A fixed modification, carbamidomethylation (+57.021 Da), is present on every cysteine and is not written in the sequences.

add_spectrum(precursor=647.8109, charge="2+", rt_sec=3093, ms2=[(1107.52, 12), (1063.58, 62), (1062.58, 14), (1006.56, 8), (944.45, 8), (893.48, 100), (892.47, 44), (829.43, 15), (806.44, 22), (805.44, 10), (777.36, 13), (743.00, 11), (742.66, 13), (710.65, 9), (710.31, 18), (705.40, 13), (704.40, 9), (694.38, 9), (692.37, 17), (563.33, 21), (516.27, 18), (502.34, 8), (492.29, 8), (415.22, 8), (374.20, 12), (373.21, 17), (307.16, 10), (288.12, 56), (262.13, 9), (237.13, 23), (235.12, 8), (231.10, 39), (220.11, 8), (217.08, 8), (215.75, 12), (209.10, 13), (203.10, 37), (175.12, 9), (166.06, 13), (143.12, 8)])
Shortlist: {"EPSDTAFESIAK": "60%"}
Fragment ions:
| m/z | ion |
|---|---|
| 694.38 | y6 |
| 374.20 | y7-H2O^2 |
Probable second peptide in the scan: VHHAAPLSEAPHDDAHGNFQYDHEAFLGR, 5+, precursor 648.50. Ions: y1 175.12, b2 237.13, y4 492.29, b5 516.27, y5 563.33, y6 692.37, y7 829.43, y8 944.45, y9 1107.52

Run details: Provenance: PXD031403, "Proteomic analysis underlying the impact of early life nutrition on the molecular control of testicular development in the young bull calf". Material from Bos taurus was analysed. Sample conditions: material: testes parenchyma. Enzymatic digestion was performed using trypsin. Note that the data were acquired on Q Exactive with HCD fragmentation.